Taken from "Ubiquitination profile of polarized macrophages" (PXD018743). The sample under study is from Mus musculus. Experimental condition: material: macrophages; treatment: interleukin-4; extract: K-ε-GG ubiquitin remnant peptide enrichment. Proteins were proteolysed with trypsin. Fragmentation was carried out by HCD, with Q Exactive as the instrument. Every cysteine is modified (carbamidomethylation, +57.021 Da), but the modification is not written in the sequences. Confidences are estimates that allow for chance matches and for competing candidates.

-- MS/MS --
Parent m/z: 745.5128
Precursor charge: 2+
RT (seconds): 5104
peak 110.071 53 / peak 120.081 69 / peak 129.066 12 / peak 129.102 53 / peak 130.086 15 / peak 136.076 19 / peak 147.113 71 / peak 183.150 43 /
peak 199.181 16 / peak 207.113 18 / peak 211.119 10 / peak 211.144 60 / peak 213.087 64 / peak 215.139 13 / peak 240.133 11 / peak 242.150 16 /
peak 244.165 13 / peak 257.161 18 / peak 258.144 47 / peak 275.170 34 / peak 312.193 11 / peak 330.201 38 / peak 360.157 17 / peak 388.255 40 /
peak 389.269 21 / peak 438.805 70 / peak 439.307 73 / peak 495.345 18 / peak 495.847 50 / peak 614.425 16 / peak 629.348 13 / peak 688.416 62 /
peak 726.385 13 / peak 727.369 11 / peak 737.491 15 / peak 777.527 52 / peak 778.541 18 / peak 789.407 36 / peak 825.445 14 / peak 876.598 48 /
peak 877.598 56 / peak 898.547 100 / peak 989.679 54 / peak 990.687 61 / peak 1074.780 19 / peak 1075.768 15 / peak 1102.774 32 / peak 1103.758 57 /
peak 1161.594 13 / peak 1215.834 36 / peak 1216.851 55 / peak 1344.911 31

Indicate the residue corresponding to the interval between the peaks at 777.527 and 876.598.
The gap is 99.071, which matches valine (V), residue mass 99.068.

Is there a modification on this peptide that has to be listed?
The answer is no.

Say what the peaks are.
  147.11 y1
  275.17 y2
  388.26 y3
  614.43 y5
  777.53 b7
  389.27 b7^2
  876.60 b8
  438.81 b8^2
  989.68 b9
  495.35 b9^2
  1102.77 b10
  1215.83 b11
  129.10 y1-18
  130.09 y1-17
  257.16 y2-18
  258.14 y2-17
  211.12 b2-17
  439.31 b8^2+i
  990.69 b9+i

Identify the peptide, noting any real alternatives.
ARLIPIIVLLLQK, 0.99

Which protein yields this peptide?
Unconventional myosin-Ig (Myo1g, Q5SUA5), residues 713 to 725.

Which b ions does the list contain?
b7, b8, b9, b10 and b11.

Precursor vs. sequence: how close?
The computed m/z is 745.5133; the error is therefore -0.6 ppm.